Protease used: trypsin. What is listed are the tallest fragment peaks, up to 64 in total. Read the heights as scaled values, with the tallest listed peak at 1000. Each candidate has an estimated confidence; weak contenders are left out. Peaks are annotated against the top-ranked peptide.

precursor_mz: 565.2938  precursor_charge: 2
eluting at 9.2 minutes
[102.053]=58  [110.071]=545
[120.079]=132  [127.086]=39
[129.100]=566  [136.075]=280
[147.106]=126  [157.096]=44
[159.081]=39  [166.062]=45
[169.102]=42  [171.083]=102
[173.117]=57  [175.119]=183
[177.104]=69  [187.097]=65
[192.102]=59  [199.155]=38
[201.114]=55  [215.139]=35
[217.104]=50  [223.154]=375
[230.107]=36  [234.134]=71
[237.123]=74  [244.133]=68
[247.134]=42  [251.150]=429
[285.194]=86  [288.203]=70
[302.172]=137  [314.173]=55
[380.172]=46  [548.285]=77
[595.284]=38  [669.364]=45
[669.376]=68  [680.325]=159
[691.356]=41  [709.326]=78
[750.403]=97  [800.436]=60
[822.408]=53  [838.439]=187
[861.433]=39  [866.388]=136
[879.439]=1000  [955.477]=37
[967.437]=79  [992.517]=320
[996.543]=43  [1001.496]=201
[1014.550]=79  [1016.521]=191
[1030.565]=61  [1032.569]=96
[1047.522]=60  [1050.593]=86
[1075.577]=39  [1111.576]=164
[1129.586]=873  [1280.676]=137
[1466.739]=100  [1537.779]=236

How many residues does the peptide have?
10 residues long.

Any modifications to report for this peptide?
No reportable modification.

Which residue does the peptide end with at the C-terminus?
Arginine (R).

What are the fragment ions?
175.119 = y1 +R, 595.284 = y5, 709.326 = y6 +N, 822.408 = y7 +L, 879.439 = y8 +G, 992.517 = y9 +L, 251.150 = b2 +HL, 223.154 = a2, 110.071 = imm. H, 136.075 = imm. Y

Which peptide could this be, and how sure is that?
HLGLNAYADR - 99%

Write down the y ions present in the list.
y1, y5, y6, y7, y8 and y9.

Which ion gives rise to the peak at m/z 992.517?
At m/z 992.517: y9, corresponding to the last 9 residues (LGLNAYADR), charge 1+.

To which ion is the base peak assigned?
m/z 879.439 is identified as y8, representing the last 8 residues (GLNAYADR), charge 1+.